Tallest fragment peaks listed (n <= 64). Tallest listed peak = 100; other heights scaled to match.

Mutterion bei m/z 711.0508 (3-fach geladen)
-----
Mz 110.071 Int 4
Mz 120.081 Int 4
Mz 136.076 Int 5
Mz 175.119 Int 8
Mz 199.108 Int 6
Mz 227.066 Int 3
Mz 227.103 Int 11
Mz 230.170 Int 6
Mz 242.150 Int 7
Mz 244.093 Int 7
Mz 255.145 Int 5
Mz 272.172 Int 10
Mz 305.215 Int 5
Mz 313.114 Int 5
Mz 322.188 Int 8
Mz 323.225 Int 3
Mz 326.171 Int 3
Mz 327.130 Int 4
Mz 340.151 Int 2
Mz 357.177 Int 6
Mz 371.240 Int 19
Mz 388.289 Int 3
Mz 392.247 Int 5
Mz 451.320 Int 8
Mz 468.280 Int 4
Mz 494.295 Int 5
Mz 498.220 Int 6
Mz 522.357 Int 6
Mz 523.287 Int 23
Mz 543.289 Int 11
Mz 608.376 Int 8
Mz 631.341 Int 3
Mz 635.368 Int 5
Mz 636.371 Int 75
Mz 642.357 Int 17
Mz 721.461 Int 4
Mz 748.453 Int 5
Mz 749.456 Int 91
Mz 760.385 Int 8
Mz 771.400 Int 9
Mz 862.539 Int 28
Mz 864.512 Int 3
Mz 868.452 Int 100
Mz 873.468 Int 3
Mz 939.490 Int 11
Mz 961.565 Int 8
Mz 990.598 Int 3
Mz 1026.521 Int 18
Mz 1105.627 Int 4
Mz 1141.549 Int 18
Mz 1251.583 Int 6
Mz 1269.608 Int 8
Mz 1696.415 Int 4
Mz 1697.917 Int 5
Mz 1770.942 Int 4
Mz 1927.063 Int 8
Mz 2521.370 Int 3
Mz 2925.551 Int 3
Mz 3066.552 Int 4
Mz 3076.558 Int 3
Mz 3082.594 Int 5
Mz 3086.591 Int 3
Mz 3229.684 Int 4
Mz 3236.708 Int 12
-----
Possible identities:
1. [TMTpro]-SMIILQDSAPEVGDVPR, 0.99
PTMs: a TMTpro tag on the N-terminus; Calculated mass: 2130.1315 Da; Error: -0.5 ppm; Bond coverage: 15 of 16; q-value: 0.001; Stretches of unproven order: G13-D14
Fragment ions:
-----
Mz 110.071 Int 4 [?]
Mz 120.081 Int 4 [?]
Mz 136.076 Int 5 [?]
Mz 175.119 Int 8 [y1]
Mz 199.108 Int 6 [PE-28 internal]
Mz 227.066 Int 3 [?]
Mz 227.103 Int 11 [PE internal]
Mz 230.170 Int 6 [?]
Mz 242.150 Int 7 [LQ internal]
Mz 244.093 Int 7 [QD internal]
Mz 255.145 Int 5 [y2-17]
Mz 272.172 Int 10 [y2]
Mz 305.215 Int 5 [intact tag]
Mz 313.114 Int 5 [?]
Mz 322.188 Int 8 [?]
Mz 323.225 Int 3 [?]
Mz 326.171 Int 3 [PEV internal]
Mz 327.130 Int 4 [?]
Mz 340.151 Int 2 [?]
Mz 357.177 Int 6 [LQD internal]
Mz 371.240 Int 19 [y3]
Mz 388.289 Int 3 [?]
Mz 392.247 Int 5 [b1]
Mz 451.320 Int 8 [?]
Mz 468.280 Int 4 [?]
Mz 494.295 Int 5 [?]
Mz 498.220 Int 6 [PEVGD internal]
Mz 522.357 Int 6 [?]
Mz 523.287 Int 23 [b2]
Mz 543.289 Int 11 [y5]
Mz 608.376 Int 8 [a3]
Mz 631.341 Int 3 [?]
Mz 635.368 Int 5 [?]
Mz 636.371 Int 75 [b3]
Mz 642.357 Int 17 [y6]
Mz 721.461 Int 4 [a4]
Mz 748.453 Int 5 [?]
Mz 749.456 Int 91 [b4]
Mz 760.385 Int 8 [?]
Mz 771.400 Int 9 [y7]
Mz 862.539 Int 28 [b5]
Mz 864.512 Int 3 [?]
Mz 868.452 Int 100 [y8]
Mz 873.468 Int 3 [?]
Mz 939.490 Int 11 [y9]
Mz 961.565 Int 8 [?]
Mz 990.598 Int 3 [b6]
Mz 1026.521 Int 18 [y10]
Mz 1105.627 Int 4 [b7]
Mz 1141.549 Int 18 [y11]
Mz 1251.583 Int 6 [?]
Mz 1269.608 Int 8 [y12]
Mz 1696.415 Int 4 [?]
Mz 1697.917 Int 5 [?]
Mz 1770.942 Int 4 [?]
Mz 1927.063 Int 8 [?]
Mz 2521.370 Int 3 [?]
Mz 2925.551 Int 3 [?]
Mz 3066.552 Int 4 [?]
Mz 3076.558 Int 3 [?]
Mz 3082.594 Int 5 [?]
Mz 3086.591 Int 3 [?]
Mz 3229.684 Int 4 [?]
Mz 3236.708 Int 12 [?]
-----

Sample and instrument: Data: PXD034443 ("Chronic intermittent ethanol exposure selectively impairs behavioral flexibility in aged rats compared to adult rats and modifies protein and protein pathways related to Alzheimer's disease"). This one is from Rattus norvegicus. Sample details: material: hippocampus; time: young adult (8 weeks old at start); tmt mix: ethanol gavage and water gavage rats; fraction: 23. The enzyme used for digestion was trypsin. The peptides were measured on Q Exactive HF.